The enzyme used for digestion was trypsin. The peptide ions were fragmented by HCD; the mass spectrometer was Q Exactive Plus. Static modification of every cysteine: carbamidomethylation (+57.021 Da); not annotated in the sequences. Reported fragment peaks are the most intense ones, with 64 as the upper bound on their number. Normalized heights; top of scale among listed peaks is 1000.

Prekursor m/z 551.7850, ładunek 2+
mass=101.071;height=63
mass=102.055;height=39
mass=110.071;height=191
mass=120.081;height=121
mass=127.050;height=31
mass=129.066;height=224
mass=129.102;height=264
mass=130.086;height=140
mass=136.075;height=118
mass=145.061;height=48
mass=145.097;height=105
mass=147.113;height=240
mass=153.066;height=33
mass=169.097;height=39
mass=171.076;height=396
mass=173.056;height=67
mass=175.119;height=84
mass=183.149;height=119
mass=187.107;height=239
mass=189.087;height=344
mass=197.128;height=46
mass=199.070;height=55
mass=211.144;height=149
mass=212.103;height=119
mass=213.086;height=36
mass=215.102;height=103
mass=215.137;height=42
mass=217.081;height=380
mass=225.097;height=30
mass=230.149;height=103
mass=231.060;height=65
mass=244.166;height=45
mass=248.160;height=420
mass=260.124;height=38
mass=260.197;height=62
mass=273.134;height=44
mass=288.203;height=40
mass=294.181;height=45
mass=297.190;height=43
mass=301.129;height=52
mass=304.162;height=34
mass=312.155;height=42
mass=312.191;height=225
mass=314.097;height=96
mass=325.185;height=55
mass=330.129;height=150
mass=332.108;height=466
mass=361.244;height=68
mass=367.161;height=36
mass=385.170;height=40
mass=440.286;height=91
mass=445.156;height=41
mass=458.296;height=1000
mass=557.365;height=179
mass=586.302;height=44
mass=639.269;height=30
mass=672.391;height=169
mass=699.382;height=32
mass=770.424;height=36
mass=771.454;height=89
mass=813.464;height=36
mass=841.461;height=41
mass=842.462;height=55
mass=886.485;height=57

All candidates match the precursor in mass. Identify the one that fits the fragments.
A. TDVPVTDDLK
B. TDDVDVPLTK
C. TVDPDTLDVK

The answer is B.

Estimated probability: 0.99
Peak identities: y1-H2O 129.102 | y1-NH3 130.086 | y1 147.113 | internal PL-CO 183.149 | internal DV-CO 187.107 | a2 189.087 | internal VP 197.128 | b2-H2O 199.070 | internal PL 211.144 | internal DV 215.102 | internal LT 215.137 | b2 217.081 | y2-H2O 230.149 | internal DD 231.060 | y2 248.160 | internal PLT-H2O 294.181 | internal DVP 312.155 | internal PLT 312.191 | b3-H2O 314.097 | internal DDV 330.129 | b3 332.108 | y3 361.244 | y4-H2O 440.286 | internal DDVD 445.156 | y4 458.296 | y5 557.365 | y6 672.391 | y7 771.454 | y8 886.485